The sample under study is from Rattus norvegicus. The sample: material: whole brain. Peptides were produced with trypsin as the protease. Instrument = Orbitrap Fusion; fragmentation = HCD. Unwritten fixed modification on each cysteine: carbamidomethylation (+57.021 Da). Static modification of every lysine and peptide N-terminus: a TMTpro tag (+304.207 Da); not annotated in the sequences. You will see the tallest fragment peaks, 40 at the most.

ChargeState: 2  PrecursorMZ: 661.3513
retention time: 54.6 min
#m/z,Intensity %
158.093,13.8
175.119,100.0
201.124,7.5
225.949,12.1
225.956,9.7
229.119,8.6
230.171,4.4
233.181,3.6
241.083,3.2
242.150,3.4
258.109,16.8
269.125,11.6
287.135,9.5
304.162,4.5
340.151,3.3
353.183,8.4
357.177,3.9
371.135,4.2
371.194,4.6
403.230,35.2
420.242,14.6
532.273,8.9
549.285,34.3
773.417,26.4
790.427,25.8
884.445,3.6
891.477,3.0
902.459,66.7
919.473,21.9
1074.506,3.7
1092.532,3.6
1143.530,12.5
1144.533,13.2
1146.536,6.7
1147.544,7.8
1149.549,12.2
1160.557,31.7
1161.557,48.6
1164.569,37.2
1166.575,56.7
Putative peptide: DEIQEVER
Estimated confidence: 0.99
Alternatives: none in contention
Chemical formula: C49[13C]7H93N13[15N]2O21; Calculated monoisotopic mass: 1320.6846 Da; Error: +2.6 ppm; Share of listed intensity explained: 60%; Protein match: Cytoplasmic aconitate hydratase (Aco1, Q63270); Protein positions: 594-601; Organism: Rattus norvegicus; Measured neutral mass: 1320.688 Da
Peak assignments: y1-NH3 (158.093), y1 (175.119), int(EV-CO) (201.124), int(EV) (229.119), int(IQ) (242.150), int(QE) (258.109), y2-NH3 (287.135), y2 (304.162), int(EIQ-H2O) (353.183), int(QEV) (357.177), int(EIQ) (371.194), y3 (403.230), b1 (420.242), y4 (532.273), b2 (549.285), y6 (773.417), b4 (790.427), y7-H2O (884.445), a5 (891.477), y7 (902.459), b5 (919.473)